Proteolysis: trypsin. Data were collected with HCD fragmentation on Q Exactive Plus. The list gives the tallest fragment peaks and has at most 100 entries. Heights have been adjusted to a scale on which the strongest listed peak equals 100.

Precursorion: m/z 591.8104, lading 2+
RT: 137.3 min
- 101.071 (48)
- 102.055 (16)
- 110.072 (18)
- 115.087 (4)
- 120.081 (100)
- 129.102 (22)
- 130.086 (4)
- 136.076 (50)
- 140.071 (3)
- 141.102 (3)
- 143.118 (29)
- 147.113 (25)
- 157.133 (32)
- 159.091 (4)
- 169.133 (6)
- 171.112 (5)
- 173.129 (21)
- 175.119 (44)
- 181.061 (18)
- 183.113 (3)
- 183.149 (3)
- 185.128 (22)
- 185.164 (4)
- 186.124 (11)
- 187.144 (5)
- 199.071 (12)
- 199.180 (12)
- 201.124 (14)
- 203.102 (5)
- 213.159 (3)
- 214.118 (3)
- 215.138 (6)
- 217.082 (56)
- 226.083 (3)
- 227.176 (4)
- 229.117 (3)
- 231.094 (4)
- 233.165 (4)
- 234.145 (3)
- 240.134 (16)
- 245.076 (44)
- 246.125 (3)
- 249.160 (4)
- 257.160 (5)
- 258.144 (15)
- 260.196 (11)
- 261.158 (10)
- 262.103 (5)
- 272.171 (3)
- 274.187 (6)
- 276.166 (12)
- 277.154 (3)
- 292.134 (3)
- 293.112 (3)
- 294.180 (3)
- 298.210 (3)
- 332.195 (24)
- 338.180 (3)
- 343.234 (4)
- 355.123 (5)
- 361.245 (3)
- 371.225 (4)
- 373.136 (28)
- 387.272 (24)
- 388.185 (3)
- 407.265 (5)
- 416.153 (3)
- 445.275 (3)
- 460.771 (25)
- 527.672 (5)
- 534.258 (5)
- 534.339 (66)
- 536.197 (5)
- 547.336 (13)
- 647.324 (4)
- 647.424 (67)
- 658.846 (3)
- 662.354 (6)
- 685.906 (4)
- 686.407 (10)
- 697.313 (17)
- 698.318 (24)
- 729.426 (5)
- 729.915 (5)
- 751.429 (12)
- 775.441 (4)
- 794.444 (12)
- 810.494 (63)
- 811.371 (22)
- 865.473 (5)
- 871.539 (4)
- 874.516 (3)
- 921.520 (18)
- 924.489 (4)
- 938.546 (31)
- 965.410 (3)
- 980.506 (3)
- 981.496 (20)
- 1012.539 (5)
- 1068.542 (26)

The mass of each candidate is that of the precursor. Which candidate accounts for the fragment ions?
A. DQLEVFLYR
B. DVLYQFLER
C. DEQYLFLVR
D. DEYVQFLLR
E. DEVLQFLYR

DEQYLFLVR, listed as C.

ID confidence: 0.99
Fragment matches: 175.119 = y1, 274.187 = y2, 387.272 = y3, 534.339 = y4, 647.424 = y5, 810.494 = y6, 938.546 = y7, 245.076 = b2, 373.136 = b3, 536.197 = b4, 257.160 = y2-NH3, 921.520 = y7-NH3, 355.123 = b3-H2O, 217.082 = a2, 185.164 = LV-CO internal, 213.159 = LV internal, 233.165 = LF-CO internal, 249.160 = YL-CO internal, 261.158 = LF internal, 277.154 = YL internal, 534.258 = EQYL internal, 101.071 = immonium Q, 102.055 = immonium E, 120.081 = immonium F, 136.076 = immonium Y
Likely co-fragmented peptide: GIFNGFSVTLK, charge 2, m/z 591.83; its peaks: 147.113 = y1, 171.112 = b2, 260.196 = y2, 361.245 = y3, 751.429 = y7, 865.473 = y8, 1012.539 = y9